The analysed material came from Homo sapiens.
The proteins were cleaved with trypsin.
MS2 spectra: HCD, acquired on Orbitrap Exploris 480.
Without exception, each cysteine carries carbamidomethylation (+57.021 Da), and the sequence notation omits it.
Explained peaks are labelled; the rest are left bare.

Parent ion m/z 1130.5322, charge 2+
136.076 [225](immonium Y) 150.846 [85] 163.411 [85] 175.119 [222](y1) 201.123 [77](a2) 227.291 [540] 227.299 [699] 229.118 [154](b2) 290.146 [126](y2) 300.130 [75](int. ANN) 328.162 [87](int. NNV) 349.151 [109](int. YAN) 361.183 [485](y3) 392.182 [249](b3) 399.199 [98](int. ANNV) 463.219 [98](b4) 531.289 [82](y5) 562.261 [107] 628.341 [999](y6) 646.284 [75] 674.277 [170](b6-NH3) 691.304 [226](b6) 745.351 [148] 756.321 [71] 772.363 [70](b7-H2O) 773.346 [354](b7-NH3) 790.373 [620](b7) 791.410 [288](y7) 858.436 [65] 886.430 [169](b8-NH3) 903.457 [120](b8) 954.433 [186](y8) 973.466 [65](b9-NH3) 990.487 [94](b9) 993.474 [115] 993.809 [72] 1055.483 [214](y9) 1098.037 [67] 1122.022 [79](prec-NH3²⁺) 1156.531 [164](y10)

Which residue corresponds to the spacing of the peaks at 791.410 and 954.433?
That is a gap of 163.023, so it matches methionine (M) with dioxidation (residue mass 163.030).

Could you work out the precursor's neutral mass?
2259.050 Da, obtained as 2 × (m/z − 1.00728).

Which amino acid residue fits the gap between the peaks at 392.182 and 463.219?
It works out to 71.037, which fits alanine (A) (residue mass 71.037).

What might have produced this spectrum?
DLYANNVLSGGTTM(diox)YPGIADR
P(correct): 90%